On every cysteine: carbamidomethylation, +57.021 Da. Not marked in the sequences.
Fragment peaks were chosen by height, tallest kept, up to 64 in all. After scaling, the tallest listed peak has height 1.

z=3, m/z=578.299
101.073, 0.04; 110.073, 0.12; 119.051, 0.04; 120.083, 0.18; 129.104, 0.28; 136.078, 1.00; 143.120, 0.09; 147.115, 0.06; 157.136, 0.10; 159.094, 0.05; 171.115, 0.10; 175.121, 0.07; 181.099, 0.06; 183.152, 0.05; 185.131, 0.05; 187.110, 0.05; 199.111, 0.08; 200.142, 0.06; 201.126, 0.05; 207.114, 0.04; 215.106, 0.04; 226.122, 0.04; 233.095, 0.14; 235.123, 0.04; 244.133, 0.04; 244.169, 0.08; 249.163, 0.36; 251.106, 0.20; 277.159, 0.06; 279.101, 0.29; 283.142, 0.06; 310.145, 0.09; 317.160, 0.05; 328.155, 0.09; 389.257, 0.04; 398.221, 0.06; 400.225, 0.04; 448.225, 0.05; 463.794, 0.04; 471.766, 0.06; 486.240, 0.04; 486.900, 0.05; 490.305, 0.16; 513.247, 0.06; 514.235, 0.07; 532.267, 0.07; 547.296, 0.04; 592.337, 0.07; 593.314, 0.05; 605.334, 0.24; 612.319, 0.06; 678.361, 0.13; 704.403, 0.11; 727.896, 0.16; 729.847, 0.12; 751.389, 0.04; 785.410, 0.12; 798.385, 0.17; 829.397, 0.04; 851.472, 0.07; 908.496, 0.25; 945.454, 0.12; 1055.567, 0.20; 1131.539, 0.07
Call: YDVGDKFGFVDTTLR (confidence 99%)
PTMs: none; Explained intensity: 50%; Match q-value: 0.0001; Neutral mass: 1731.875 Da
Peak labels:
136.08	Y immonium
279.10	b2
908.50	y8
605.33	y5
1055.57	y9
251.11	a2
120.08	F immonium
727.90	y13(2+)
490.31	y4
678.36	y12(2+)
785.41	y14(2+)
704.40	y6
592.34	y10(2+)
851.47	y7
175.12	y1
448.23	internal GDKF
187.11	internal DV-CO
389.26	y3
244.13	internal DK
400.23	internal VGDK
215.11	internal DV
Looks chimeric with: IYPTEWFGEVDNHK/3 at m/z 578.95, with y1 147.12, b2 277.16, y3 398.22, y4 513.25, y5 612.32, y7 798.39, y8 945.45, y9 1131.54

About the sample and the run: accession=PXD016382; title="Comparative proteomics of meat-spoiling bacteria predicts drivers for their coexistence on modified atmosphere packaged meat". Conditions of this sample: material: bacterial cells; medium: meat simulation medium; time: exponential growth phase. Digestion was done with trypsin. Measured on Q Exactive HF-X (HCD).